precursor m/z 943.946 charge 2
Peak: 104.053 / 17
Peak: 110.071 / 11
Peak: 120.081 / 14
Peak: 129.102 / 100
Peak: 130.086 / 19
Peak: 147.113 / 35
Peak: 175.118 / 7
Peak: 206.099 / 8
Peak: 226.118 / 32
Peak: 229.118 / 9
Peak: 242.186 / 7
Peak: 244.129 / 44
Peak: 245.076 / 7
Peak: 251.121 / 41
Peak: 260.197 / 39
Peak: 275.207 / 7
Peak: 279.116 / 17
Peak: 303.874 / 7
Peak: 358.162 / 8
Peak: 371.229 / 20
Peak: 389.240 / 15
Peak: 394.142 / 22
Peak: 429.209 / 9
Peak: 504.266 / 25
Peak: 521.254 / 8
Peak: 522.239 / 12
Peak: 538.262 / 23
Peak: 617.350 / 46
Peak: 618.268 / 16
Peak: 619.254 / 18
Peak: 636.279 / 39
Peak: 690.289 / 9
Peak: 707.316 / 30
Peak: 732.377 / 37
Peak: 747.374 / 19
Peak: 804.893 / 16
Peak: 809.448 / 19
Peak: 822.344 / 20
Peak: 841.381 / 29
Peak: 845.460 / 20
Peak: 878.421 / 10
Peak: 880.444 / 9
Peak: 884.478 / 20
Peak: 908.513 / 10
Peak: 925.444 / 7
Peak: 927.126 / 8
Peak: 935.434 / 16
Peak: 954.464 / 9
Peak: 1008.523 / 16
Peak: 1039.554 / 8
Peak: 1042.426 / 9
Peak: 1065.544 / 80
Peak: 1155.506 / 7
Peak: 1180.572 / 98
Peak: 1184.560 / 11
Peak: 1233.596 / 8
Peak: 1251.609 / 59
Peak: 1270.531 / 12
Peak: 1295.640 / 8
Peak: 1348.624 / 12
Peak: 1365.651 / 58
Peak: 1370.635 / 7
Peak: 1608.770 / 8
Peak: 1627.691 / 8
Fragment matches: y1 +K 147.113 | y2 +L 260.197 | y3 +E 389.240 | y4 +D 504.266 | y5 +L 617.350 | y6 +D 732.377 | y7 +I 845.460 | y8 +Y 1008.523 | y9 +G 1065.544 | y10 +D 1180.572 | y11 +A 1251.609 | y12 +N 1365.651 | y13^2 +K 747.374 | y14 +D 1608.770 | y14^2 804.893 | y15^2 +F 878.421 | b2 +MF 279.116 | b3 +D 394.142 | b4 +K 522.239 | b5 +N 636.279 | b6 +A 707.316 | b7 +D 822.344 | b9 +GY 1042.426 | b10 +I 1155.506 | b11 +D 1270.531 | b14 +LDE 1627.691 | y1-18 129.102 | y1-17 130.086 | y2-18 242.186 | y3-18 371.229 | y11-18 1233.596 | y12-17 1348.624 | b5-18 618.268 | b5-17 619.254 | b6-17 690.289 | a2 251.121 | p-17^2 935.434 | int. ID 229.118 | int. DK 244.129 | int. DE 245.076 | int. LDE 358.162 | int. DKNA 429.209 | immonium M 104.053 | immonium F 120.081
Best match: MFDKNADGYIDLDELK
ID confidence: 99%
Formula: C83H127N19O29S; Calculated monoisotopic mass: 1885.8768 Da; Share of listed intensity explained: 82%; Backbone bonds with an ion: 15 of 15; Protein: Troponin C, slow skeletal and cardiac muscles (TNNC1, P63316); Location: 103-118; Protein's organism: Homo sapiens; Observed mass: 1885.877 Da; Order taken from the database: none

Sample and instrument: This sample is of Homo sapiens origin. Proteolysis was carried out with trypsin. Measured on Q Exactive (HCD).